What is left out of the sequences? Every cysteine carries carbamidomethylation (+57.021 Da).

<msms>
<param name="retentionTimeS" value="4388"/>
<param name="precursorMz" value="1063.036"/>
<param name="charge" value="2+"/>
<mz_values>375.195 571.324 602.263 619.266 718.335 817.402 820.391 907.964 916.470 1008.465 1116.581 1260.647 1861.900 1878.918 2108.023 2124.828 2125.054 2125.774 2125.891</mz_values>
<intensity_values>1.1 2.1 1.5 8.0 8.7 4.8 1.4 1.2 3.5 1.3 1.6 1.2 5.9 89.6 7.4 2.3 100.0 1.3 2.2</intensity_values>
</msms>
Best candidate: FVPLNQM[+15.9949]YSLVVVEDNNK [90%]
Calculated mass: 2124.0561 Da | Matched intensity: 92% | Precursor neutral mass: 2124.057 Da | Order not shown by the fragments: F1-V2, P3-N5, Q6-Y8, S9-L10, E14-D15, N16-K18
Peaks accounted for: precursor = 2125.054, y(16) = 1878.918, y(6) = 718.335, y(5) = 619.266, y(16)-NH3 = 1861.900, y(7) = 817.402, y(8) = 916.470, b(5) = 571.324, y(10) = 1116.581, y(3) = 375.195

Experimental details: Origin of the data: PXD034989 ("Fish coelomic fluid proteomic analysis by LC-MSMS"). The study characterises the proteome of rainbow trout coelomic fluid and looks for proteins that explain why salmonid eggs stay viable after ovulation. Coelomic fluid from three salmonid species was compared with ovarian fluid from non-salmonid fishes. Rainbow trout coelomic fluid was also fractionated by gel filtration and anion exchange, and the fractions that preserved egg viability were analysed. Digestion: trypsin. MS instrument: timsTOF Pro.